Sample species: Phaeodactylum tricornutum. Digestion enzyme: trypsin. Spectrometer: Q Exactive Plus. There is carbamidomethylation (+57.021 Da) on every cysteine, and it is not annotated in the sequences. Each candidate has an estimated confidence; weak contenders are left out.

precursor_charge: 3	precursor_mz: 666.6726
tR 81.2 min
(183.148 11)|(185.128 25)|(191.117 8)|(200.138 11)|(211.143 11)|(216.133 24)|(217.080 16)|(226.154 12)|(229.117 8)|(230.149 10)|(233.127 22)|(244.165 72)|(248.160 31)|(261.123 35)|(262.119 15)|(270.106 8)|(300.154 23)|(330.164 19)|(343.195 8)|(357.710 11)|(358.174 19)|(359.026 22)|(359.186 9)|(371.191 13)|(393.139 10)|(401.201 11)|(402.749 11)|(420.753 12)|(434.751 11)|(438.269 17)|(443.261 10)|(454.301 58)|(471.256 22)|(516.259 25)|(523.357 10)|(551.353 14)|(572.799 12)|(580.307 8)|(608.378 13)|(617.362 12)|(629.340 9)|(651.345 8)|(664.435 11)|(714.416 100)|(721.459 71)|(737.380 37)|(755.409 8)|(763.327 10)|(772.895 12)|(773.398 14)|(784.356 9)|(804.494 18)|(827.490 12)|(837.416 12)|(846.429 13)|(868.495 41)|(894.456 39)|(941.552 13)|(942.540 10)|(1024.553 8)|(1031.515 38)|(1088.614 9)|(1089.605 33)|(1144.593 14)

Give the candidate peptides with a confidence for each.
* ALDAYNDFFNLPYPLPK (almost certain, 99%)

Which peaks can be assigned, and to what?
185.128 → b(2)
226.154 → y(2)-H2O
244.165 → y(2)
300.154 → b(3)
343.195 → a(4)
357.710 → y(6)²⁺
358.174 → int PYP
371.191 → b(4)
393.139 → int YND
454.301 → y(4)
471.256 → int LPYP
617.362 → y(5)
714.416 → y(6)
763.327 → b(7)
827.490 → y(7)
941.552 → y(8)
1088.614 → y(9)

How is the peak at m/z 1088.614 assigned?
The peak at m/z 1088.614 belongs to y(9), i.e. the last 9 residues (FNLPYPLPK), charge 1+.

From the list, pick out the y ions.
y2, y4, y5, y6, y7, y8 and y9.

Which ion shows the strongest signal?
m/z 714.416 is assigned as y(6), that is, the last 6 residues (PYPLPK), charge 1+.

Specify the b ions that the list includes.
b2, b3, b4 and b7.